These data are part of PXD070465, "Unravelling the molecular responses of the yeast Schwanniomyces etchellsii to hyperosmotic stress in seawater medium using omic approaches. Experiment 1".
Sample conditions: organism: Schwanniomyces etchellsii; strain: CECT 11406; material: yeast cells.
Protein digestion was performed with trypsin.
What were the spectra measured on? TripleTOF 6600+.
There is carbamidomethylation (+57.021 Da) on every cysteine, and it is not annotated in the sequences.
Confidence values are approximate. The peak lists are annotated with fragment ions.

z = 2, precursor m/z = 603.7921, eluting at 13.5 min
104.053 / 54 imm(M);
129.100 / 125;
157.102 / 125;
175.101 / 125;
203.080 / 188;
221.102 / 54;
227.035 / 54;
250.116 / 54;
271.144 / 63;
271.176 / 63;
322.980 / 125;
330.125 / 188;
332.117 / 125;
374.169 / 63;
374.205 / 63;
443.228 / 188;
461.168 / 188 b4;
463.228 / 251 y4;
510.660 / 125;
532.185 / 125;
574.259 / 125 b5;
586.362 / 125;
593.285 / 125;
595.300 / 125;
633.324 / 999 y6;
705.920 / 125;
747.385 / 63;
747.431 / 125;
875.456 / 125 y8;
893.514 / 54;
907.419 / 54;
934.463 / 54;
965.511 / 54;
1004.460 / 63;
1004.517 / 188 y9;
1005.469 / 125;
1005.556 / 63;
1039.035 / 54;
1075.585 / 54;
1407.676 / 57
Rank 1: MAEELGISSNR (confidence 99%)
Modifications: none
Formula: C48H83N15O19S
Monoisotopic mass: 1205.5710 Da
Precursor error: -1.2 ppm
Matched intensity: 38%
Neutral mass: 1205.570 Da